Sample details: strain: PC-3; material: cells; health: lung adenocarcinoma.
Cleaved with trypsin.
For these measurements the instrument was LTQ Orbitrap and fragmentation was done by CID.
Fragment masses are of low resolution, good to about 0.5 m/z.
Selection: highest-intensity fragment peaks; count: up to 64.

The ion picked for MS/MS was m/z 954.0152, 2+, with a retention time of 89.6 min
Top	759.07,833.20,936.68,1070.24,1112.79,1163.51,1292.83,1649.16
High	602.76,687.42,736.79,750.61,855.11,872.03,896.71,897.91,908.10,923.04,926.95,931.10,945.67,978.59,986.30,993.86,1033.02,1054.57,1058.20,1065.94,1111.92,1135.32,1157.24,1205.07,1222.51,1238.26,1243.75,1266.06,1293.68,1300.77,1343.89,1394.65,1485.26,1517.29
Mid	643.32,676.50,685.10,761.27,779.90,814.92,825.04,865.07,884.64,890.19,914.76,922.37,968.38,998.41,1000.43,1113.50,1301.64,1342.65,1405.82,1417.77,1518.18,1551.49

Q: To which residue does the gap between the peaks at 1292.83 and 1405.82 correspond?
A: They sit 112.99 apart, and that matches leucine or isoleucine (L/I) (residue mass 113.08).

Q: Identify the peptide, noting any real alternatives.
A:
#1 LEMQIEGLKEELAYLK (prob. 0.99)

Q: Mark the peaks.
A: 736.79 is y_6, 833.20 is y_14++, 896.71 is b_8-H2O, 897.91 is y_15++, 914.76 is b_8, 993.86 is y_8, 1292.83 is y_11, 1293.68 is y_11 iso1, 1300.77 is b_11, 1301.64 is b_11 iso1, 1405.82 is y_12

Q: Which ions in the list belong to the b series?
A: b8 and b11.